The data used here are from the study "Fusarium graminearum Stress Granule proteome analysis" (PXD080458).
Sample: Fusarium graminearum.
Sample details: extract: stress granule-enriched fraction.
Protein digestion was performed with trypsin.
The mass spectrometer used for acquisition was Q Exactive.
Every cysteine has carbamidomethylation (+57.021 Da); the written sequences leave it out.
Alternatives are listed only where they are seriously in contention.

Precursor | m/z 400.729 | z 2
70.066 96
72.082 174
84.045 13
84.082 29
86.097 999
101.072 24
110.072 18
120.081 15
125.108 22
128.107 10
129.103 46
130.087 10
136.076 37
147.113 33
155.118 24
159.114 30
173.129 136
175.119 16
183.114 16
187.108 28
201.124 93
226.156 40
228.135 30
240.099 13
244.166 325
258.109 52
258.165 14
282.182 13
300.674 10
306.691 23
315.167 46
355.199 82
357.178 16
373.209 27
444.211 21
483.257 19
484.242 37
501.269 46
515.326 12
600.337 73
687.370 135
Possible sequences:
#1 LSVQEPK (confidence 0.99)
Mods: none | Calculated monoisotopic mass: 799.4440 Da | Matched intensity: 93% | Cleavages seen: 6 of 6 | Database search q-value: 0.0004 | From protein: Zn(2)-C6 fungal-type domain-containing protein (FUG_LOCUS323968, A0A4E9E3J1) | Protein positions: 1349-1355 | Protein's organism: Gibberella zeae | Observed mass: 799.443 Da | Order taken from the database: none
Ions assigned:
70.07 → imm(P)
72.08 → imm(V)
84.05 → imm(E-H2O)
84.08 → imm(K-NH3)
86.10 → imm(L/I)
101.07 → imm(Q)
129.10 → y1-H2O
130.09 → y1-NH3
147.11 → y1
159.11 → internal-SV-CO
173.13 → a2
183.11 → b2-H2O
187.11 → internal-SV
201.12 → b2
226.16 → y2-H2O
228.14 → internal-VQ
240.10 → internal-QE-H2O
244.17 → y2
258.11 → internal-QE
282.18 → b3-H2O
300.67 → y5 2+
315.17 → internal-SVQ
355.20 → y3-H2O
357.18 → internal-VQE
373.21 → y3
444.21 → internal-SVQE
483.26 → y4-H2O
484.24 → y4-NH3
501.27 → y4
600.34 → y5
687.37 → y6